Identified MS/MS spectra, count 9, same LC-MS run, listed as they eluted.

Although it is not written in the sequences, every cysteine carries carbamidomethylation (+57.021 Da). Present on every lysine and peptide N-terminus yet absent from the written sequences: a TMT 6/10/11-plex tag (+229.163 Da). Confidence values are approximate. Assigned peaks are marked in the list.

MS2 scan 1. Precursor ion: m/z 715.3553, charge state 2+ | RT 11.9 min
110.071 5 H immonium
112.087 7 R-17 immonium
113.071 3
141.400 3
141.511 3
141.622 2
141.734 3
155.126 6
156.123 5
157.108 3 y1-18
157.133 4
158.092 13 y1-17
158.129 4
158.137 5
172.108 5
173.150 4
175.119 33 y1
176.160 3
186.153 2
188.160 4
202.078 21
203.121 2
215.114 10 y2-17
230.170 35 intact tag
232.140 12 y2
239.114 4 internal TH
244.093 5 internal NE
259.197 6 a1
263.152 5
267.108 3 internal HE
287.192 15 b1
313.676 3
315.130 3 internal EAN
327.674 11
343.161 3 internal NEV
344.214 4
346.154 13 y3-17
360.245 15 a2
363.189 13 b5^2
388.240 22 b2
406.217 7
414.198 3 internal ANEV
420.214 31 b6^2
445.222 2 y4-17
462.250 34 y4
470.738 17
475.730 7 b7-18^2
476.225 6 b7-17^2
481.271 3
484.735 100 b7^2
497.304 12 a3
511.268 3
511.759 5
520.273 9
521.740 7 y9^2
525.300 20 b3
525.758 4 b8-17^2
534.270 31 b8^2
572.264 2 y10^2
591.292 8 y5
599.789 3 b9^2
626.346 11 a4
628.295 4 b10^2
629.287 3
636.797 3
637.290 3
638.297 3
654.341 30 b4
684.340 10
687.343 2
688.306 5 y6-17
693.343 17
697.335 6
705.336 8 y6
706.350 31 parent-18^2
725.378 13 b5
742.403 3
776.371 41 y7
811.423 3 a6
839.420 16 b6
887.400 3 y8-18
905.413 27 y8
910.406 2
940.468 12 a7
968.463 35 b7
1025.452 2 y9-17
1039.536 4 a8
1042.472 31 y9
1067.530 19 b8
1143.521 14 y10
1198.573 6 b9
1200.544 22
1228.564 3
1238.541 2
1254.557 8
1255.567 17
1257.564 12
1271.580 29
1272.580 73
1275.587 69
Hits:
1) GTHEANEVMGR (near certain, 99%)
Modifications: only the fixed ones | Precursor mass error: -1.5 ppm

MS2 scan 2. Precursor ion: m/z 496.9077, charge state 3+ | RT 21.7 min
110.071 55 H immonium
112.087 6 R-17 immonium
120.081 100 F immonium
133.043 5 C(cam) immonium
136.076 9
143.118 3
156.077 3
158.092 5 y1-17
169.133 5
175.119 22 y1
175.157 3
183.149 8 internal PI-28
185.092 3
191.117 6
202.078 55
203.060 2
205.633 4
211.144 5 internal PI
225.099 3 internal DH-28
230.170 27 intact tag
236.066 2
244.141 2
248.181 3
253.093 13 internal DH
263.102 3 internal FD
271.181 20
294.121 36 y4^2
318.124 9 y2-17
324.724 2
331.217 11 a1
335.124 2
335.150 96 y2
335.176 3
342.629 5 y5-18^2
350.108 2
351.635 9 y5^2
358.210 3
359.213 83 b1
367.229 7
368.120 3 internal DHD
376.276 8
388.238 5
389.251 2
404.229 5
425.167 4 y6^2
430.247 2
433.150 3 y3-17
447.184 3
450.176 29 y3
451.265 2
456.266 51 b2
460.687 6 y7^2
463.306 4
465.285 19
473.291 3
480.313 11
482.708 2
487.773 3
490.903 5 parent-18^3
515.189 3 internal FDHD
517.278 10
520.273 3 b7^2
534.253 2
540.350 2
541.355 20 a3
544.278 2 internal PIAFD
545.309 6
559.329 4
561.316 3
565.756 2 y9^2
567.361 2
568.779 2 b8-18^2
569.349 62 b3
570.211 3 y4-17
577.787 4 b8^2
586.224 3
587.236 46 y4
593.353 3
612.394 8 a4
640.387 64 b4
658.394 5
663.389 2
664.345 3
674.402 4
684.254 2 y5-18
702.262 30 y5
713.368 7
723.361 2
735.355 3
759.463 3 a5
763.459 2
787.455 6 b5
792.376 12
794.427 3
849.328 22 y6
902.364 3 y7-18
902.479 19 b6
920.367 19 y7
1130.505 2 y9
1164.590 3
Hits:
1) EPIAFDHDCR (near certain, 99%)
Modifications: only the fixed ones | Precursor mass error: -1.2 ppm

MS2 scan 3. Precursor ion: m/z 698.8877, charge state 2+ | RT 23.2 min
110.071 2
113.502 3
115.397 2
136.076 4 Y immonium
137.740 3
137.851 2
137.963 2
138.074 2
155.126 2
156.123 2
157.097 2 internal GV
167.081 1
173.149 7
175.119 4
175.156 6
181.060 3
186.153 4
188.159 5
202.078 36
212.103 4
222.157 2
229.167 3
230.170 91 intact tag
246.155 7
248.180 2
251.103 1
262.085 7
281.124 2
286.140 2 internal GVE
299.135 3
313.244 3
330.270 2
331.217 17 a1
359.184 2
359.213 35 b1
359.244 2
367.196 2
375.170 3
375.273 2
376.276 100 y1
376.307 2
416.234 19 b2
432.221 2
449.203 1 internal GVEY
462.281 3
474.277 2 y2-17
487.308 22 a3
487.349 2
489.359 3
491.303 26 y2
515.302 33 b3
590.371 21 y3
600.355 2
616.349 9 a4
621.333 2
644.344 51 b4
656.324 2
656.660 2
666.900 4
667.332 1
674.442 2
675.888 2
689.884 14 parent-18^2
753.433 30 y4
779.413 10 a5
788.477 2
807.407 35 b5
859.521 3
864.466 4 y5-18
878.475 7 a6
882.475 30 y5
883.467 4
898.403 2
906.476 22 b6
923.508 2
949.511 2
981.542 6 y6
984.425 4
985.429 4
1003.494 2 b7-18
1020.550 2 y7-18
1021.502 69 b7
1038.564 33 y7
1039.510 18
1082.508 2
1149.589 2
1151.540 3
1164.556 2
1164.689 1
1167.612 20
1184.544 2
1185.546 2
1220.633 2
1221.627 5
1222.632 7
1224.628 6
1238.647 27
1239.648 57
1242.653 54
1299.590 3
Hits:
1) EGVEYVDK (near certain, 99%)
Modifications: only the fixed ones | Precursor mass error: -3.1 ppm

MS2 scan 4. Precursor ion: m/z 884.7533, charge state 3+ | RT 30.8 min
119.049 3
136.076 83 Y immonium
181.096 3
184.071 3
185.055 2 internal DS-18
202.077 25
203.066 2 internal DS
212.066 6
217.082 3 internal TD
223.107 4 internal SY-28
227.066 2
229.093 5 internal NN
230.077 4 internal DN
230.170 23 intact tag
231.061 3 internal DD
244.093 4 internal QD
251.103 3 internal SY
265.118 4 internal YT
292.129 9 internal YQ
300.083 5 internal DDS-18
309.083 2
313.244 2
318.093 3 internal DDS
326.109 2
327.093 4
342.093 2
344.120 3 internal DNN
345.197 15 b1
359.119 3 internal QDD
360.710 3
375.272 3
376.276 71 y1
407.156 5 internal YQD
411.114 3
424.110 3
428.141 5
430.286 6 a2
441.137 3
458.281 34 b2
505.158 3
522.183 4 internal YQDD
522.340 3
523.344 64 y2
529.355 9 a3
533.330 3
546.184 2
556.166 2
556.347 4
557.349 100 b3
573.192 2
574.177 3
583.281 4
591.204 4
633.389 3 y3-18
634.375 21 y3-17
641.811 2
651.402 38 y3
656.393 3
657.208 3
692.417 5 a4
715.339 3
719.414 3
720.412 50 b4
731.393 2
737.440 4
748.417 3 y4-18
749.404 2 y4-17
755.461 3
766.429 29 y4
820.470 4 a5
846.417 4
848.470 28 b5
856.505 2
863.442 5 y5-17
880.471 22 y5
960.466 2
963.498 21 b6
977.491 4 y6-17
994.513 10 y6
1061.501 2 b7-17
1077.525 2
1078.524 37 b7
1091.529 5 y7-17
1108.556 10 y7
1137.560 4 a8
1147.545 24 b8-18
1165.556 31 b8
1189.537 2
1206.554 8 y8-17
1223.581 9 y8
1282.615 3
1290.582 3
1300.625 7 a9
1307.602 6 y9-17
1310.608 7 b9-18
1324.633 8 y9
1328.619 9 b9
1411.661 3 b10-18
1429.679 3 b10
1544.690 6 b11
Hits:
1) DLVYQDDSYTDNNNDQFK (near certain, 99%)
Modifications: only the fixed ones | Precursor mass error: -0.5 ppm

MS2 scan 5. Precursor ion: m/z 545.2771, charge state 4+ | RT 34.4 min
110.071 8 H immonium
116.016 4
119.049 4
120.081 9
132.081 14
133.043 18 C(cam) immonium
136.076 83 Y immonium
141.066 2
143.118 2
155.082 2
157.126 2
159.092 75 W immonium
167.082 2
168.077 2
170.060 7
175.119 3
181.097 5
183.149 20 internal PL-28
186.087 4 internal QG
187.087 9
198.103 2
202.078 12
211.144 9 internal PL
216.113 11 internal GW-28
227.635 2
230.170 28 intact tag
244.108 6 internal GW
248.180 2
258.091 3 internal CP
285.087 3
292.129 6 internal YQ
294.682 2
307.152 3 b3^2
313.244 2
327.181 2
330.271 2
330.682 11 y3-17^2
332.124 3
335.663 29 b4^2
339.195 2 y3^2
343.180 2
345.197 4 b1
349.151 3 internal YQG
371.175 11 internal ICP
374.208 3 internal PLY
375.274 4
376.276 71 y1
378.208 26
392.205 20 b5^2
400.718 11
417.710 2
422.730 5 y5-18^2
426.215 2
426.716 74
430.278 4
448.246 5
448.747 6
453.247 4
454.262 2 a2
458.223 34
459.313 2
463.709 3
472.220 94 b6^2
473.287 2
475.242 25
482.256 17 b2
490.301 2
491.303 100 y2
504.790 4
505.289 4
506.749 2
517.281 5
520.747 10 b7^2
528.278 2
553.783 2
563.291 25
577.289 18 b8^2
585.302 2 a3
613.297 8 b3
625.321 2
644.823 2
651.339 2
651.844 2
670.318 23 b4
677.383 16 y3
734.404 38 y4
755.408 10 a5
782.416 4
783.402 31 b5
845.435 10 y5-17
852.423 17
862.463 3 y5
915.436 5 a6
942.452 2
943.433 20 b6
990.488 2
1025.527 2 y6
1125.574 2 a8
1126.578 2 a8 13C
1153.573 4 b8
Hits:
1) DHMGICPLYQGWDK (near certain, 99%)
Modifications: only the fixed ones | Precursor mass error: -0.5 ppm

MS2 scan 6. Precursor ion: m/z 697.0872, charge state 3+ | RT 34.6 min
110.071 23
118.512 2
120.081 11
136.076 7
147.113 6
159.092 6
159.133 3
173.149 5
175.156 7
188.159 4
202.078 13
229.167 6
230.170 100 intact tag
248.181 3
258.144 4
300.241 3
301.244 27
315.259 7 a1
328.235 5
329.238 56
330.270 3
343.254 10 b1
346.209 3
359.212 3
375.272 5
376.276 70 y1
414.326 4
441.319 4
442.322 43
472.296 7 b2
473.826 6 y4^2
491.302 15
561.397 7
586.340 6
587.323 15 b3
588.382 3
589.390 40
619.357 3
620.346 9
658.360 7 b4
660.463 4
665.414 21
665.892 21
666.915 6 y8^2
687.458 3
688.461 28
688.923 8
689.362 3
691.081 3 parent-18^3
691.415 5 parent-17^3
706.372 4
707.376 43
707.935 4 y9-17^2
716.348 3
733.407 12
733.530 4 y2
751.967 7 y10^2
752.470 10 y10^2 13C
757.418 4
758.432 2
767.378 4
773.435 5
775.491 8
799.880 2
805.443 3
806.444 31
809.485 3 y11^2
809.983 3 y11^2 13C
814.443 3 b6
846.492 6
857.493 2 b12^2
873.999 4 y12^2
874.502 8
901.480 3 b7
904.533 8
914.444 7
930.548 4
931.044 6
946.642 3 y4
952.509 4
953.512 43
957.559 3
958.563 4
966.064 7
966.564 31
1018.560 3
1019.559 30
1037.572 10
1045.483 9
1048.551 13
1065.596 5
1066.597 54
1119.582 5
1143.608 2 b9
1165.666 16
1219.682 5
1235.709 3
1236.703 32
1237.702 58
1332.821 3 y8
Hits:
1) IEDAVGSLENVKK (very likely, 90%)
Modifications: only the fixed ones | Precursor mass error: -0.1 ppm

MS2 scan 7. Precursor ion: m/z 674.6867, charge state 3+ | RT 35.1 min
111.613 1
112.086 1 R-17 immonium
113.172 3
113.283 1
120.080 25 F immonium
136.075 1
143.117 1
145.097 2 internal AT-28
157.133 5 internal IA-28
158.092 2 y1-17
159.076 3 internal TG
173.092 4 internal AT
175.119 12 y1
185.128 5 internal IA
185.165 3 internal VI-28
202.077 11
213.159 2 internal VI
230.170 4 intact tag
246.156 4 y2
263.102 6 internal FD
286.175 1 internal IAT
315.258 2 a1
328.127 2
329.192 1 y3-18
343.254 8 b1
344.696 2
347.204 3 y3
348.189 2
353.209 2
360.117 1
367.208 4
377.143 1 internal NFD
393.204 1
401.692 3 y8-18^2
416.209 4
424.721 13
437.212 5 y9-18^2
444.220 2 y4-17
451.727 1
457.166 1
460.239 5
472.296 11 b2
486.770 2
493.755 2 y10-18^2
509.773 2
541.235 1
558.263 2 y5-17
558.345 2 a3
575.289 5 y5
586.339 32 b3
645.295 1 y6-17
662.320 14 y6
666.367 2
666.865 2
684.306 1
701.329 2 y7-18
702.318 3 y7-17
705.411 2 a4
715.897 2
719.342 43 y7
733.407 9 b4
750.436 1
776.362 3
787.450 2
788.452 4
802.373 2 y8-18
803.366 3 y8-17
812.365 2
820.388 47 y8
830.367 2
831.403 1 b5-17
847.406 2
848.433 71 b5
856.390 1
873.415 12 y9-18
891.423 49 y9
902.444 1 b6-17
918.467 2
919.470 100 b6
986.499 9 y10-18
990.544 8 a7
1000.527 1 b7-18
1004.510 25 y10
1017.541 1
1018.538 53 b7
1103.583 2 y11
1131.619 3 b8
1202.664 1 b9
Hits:
1) LENFDAVIATGSNNTAR (near certain, 99%)
Modifications: only the fixed ones | Precursor mass error: +0.1 ppm

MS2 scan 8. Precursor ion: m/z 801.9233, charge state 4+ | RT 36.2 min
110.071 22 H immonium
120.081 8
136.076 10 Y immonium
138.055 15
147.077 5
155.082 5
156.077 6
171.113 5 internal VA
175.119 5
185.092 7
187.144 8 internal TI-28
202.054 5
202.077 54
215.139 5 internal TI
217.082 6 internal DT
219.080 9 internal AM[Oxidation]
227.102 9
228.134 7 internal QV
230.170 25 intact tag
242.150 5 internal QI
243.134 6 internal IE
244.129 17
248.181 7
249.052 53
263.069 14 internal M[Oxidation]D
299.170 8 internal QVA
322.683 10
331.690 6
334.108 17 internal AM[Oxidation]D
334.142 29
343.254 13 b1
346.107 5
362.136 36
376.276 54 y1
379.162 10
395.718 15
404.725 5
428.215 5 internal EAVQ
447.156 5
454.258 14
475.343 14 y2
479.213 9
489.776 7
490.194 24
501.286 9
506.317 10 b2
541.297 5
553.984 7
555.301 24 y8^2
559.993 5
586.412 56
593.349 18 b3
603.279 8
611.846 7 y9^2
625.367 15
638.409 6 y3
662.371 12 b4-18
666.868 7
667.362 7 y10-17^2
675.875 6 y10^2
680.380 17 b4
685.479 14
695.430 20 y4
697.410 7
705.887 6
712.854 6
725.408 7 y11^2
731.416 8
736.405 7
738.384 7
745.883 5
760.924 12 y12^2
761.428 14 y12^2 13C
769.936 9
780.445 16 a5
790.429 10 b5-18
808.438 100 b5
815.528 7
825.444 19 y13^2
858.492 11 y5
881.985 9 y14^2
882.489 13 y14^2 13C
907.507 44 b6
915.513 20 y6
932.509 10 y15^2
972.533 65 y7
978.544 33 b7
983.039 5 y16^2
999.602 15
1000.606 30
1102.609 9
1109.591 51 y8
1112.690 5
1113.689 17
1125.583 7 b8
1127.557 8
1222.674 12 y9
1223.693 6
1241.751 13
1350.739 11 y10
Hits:
1) LYSSQVAM[Oxidation]DTTIEAVQIHGGYGYVK (near certain, 99%)
Modifications: oxidation on M8 | Precursor mass error: +1.9 ppm

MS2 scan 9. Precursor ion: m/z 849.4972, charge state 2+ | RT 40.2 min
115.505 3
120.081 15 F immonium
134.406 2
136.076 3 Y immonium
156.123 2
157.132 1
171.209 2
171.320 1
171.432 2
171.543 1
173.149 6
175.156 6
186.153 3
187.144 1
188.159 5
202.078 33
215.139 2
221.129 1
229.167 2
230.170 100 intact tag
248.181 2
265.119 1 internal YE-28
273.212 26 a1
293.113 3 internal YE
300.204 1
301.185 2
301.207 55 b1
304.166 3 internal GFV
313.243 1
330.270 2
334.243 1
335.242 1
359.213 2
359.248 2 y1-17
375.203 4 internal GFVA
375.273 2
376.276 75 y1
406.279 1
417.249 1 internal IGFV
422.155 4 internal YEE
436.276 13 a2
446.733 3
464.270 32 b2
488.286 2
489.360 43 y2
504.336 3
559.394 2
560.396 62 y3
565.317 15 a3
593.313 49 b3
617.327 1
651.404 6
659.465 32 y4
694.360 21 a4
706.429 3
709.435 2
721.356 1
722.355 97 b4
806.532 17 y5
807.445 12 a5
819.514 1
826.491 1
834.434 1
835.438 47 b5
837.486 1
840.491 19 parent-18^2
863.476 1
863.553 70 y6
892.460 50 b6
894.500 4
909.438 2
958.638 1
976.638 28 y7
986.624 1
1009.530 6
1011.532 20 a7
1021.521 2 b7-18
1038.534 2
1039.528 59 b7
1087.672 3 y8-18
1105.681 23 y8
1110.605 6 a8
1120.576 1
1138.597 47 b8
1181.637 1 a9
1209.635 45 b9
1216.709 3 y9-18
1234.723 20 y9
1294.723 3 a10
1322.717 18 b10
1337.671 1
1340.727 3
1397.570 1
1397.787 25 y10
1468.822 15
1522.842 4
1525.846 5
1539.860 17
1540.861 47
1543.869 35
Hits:
1) AYEEIGFVALK (near certain, 99%)
Modifications: only the fixed ones | Precursor mass error: -0.4 ppm

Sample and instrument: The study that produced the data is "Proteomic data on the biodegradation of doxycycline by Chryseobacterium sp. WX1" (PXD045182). This sample is of Chryseobacterium sp. P567 origin. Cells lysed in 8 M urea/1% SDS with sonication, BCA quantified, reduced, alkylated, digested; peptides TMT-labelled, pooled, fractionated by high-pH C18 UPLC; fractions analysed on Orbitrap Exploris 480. The digestion used trypsin. Fragmentation: HCD; instrument: Orbitrap Exploris 480.